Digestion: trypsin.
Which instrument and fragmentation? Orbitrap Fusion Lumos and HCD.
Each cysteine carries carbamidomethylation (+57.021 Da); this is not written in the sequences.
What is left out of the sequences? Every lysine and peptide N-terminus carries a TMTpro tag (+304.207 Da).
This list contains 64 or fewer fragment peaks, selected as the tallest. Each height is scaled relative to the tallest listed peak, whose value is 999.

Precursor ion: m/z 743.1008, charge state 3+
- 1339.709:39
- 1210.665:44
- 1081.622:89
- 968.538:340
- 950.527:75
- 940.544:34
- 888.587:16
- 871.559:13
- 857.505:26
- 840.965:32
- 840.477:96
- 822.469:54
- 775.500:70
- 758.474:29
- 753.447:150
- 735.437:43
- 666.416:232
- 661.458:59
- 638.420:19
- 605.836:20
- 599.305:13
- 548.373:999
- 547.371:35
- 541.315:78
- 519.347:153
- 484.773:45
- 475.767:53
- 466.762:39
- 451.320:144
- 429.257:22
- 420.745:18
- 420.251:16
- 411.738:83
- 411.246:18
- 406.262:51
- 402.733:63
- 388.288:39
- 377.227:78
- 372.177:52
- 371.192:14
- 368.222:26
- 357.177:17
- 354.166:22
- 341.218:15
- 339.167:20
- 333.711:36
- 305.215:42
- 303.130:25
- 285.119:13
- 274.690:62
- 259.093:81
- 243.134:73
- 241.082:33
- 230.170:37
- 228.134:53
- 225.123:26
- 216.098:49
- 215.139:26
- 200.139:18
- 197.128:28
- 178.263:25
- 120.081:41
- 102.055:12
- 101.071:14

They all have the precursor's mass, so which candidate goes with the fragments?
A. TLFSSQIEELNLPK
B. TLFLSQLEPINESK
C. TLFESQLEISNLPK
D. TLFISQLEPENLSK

The answer is A.

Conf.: very high
Peak identities: [(101.071, "imm Q"), (102.055, "imm E"), (120.081, "imm F"), (200.139, "internal LN-CO"), (215.139, "internal IE-CO"), (216.098, "internal SQ"), (225.123, "internal IE-H2O"), (228.134, "internal LN"), (241.082, "internal EE-H2O"), (243.134, "internal IE"), (259.093, "internal EE"), (274.690, "y2²⁺"), (285.119, "internal SSQ-H2O"), (303.130, "internal SSQ"), (305.215, "whole tag"), (339.167, "internal ELN-H2O"), (341.218, "internal LNL"), (354.166, "internal IEE-H2O"), (357.177, "internal ELN"), (371.192, "internal QIE"), (372.177, "internal IEE"), (406.262, "b1"), (451.320, "y1"), (519.347, "b2"), (548.373, "y2"), (638.420, "a3"), (661.458, "y3"), (666.416, "b3"), (735.437, "b4-H2O"), (753.447, "b4"), (758.474, "y4-NH3"), (775.500, "y4"), (822.469, "b5-H2O"), (840.477, "b5"), (871.559, "y5-NH3"), (888.587, "y5"), (940.544, "a6"), (950.527, "b6-H2O"), (968.538, "b6"), (1081.622, "b7"), (1210.665, "b8"), (1339.709, "b9")]